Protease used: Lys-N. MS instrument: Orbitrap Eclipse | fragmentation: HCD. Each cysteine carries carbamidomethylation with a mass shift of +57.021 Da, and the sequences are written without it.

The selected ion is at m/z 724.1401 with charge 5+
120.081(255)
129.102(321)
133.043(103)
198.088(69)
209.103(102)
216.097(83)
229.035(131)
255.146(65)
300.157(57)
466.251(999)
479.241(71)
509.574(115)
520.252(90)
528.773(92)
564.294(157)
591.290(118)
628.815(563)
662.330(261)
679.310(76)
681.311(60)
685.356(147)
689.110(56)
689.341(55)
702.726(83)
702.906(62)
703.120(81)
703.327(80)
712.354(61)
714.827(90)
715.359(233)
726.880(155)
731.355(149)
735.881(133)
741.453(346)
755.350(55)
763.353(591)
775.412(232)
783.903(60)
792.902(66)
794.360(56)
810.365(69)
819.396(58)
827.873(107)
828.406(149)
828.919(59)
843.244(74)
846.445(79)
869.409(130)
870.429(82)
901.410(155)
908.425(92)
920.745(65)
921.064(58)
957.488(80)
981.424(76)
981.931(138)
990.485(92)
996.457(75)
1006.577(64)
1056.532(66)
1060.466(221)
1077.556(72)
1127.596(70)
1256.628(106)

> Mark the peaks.
466.251 y4, 869.409 y7, 679.310 y11^2, 714.827 y12^2, 763.353 y13^2, 827.873 y14^2, 901.410 y15^2, 981.424 y16^2, 957.488 b8, 479.241 b8^2, 1056.532 b9, 528.773 b9^2, 1127.596 b10, 564.294 b10^2, 1256.628 b11, 628.815 b11^2, 685.356 b12^2, 735.881 b13^2, 792.902 b14^2, 908.425 b16^2, 731.355 y13-64^2, 726.880 b13-18^2, 783.903 b14-18^2, 198.088 int TN-18, 216.097 int TN, 300.157 int VAE, 120.081 F immonium, 133.043 C(cam) immonium, 981.931 y16^2 M+1

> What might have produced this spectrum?
KAYHEQLSVAEITNACFEPANQM(ox)VKCDPRHG
Probability correct: 99%
Lower-ranked matches: n/a

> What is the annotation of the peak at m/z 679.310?
Peak at m/z 679.310, assigned y11^2: the last 11 residues (NQMVKCDPRHG), charge 2+.

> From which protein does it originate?
Tubulin alpha-1A chain (TUBA1A, Q71U36), residues 280 to 310 (other genes whose proteins hold it: 4).

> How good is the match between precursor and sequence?
The computed m/z is 724.1404; the error is therefore -0.4 ppm.